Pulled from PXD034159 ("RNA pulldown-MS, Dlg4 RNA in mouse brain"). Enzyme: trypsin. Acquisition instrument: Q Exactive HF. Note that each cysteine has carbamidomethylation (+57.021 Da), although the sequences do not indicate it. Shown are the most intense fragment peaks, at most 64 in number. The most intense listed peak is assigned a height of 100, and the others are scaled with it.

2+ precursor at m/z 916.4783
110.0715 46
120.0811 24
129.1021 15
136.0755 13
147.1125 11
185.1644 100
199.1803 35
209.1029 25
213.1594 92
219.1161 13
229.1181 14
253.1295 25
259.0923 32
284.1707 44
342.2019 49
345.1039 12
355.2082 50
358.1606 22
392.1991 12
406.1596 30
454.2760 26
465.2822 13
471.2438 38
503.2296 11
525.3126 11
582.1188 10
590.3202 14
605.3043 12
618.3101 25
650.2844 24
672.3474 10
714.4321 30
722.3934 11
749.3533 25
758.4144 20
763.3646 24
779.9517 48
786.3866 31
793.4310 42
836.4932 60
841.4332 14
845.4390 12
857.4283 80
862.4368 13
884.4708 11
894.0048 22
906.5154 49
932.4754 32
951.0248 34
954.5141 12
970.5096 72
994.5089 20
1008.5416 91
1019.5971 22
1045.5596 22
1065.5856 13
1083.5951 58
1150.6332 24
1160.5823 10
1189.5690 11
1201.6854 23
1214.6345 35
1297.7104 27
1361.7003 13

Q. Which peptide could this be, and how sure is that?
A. LVEEFMLLANM(+15.99)AVAHK
ID confidence: secure, 99%
Next best: nothing close

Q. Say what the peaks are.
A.
110.07 → immonium H
120.08 → immonium F
129.10 → y(1)-H2O
147.11 → y(1)
185.16 → a(2)
209.10 → internal AH
213.16 → b(2)
229.12 → internal VE
259.09 → internal EE
284.17 → y(2)
342.20 → b(3)
355.21 → y(3)
358.16 → internal VEE
392.20 → internal FML
406.16 → internal EEF
454.28 → y(4)
471.24 → b(4)
525.31 → y(5)
590.32 → a(5)
618.31 → b(5)
672.35 → y(6)
722.39 → y(7)-CH4SO
749.35 → b(6)
786.39 → y(7)
793.43 → y(8)-CH4SO
857.43 → y(8)
862.44 → b(7)
884.47 → precursor-CH4SO^2
906.52 → y(9)-CH4SO
970.51 → y(9)
1019.60 → y(10)-CH4SO
1083.60 → y(10)
1150.63 → y(11)-CH4SO
1214.63 → y(11)
1297.71 → y(12)-CH4SO
1361.70 → y(12)

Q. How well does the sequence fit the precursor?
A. Error in ppm: +2.6 (calculated m/z 916.4759).